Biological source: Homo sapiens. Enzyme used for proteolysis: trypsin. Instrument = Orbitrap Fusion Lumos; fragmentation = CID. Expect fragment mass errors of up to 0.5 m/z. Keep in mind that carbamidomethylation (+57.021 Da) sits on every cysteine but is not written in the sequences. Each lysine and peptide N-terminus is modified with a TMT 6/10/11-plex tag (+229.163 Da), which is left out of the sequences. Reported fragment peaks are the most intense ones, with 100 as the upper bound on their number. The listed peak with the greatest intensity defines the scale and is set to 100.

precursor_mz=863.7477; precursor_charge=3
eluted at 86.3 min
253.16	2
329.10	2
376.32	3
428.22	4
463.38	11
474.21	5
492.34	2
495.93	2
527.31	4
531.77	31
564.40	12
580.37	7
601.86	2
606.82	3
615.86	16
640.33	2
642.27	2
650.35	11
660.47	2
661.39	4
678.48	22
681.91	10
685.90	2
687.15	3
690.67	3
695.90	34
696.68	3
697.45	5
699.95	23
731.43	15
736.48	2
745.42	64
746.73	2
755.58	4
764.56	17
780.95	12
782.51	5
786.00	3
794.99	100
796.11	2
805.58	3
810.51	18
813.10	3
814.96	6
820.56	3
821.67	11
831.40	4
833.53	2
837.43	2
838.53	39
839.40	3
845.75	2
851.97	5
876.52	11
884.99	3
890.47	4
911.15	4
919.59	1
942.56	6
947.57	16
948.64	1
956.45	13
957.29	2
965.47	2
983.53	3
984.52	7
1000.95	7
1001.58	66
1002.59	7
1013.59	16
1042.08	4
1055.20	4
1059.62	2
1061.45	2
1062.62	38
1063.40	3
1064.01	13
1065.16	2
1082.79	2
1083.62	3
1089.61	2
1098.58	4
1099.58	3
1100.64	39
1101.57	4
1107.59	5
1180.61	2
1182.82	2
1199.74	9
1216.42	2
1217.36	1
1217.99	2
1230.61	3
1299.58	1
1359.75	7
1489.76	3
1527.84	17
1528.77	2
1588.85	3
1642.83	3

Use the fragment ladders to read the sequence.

The precursor is at m/z 863.7477, its charge is 3+, and its neutral mass is 2588.221 Da.

y series | from C-terminus | start H2O + H+ (19.018):
y1 376.32: +357.30 = K(+229.16)
y2 463.38: +87.06 = S
y3 564.40: +101.02 = T
y4 678.48: +114.08 = N
y5 838.53: +160.05 = C(+57.02)
y6 1001.58: +163.05 = Y
y7 1100.64: +99.06 = V
y8 1199.74: +99.10 = V
y9 1359.75: +160.01 = C(+57.02)
y11 1527.84: +168.09 = tentatively A + P, order unknown
y12 1642.83: +114.99 = D
Beyond the last y ion, up to the whole peptide (MH+): 946.40 = an unresolved gap

b series, N-terminal end first, starting from the mass of a proton (1.007):
b? 697.45: +696.44 = an unresolved gap
b? 810.51: +113.06 = L/I
b? 947.57: +137.06 = H
b? 1062.62: +115.05 = D
b? 1230.61: +167.99 = tentatively A + P, order unknown
b? 1489.76: +259.15 = tentatively C(+57.02) + V, or M + Q, order unknown
b? 1588.85: +99.09 = V

Result: <696.44>LHD<167.99>CVVYCNTSK, incomplete where a mass is shown. Leu and Ile weigh the same, so both are written L.

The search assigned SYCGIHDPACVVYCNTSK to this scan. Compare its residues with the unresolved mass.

696.44 = [+229.1629]-SYC[+57.0215]G (calculated 696.310)
167.99 = PA (calculated 168.090)
The peptide's calculated mass is 2588.223 Da.

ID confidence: high
Peak labels: 376.32 = y_1, 463.38 = y_2, 564.40 = y_3, 678.48 = y_4, 838.53 = y_5, 1001.58 = y_6, 1100.64 = y_7, 1199.74 = y_8, 1359.75 = y_9, 1527.84 = y_11, 764.56 = y_11(2+), 1642.83 = y_12, 890.47 = y_13(2+), 697.45 = b_4, 810.51 = b_5, 947.57 = b_6, 1062.62 = b_7, 531.77 = b_7(2+), 580.37 = b_8(2+), 1230.61 = b_9, 615.86 = b_9(2+), 695.90 = b_10(2+), 1489.76 = b_11, 745.42 = b_11(2+), 1588.85 = b_12, 794.99 = b_12(2+), 876.52 = b_13(2+), 956.45 = b_14(2+), 1013.59 = b_15(2+), 1064.01 = b_16(2+), 1107.59 = b_17(2+), 660.47 = y_4-H2O, 820.56 = y_5-H2O, 983.53 = y_6-H2O, 984.52 = y_6-NH3, 1083.62 = y_7-NH3, 606.82 = b_9-H2O(2+), 786.00 = b_12-H2O(2+), 1098.58 = b_17-H2O(2+), 782.51 = a_5, 839.40 = y_5 isotope, 948.64 = b_6 isotope, 1002.59 = y_6 isotope, 1101.57 = y_7 isotope, 1528.77 = y_11 isotope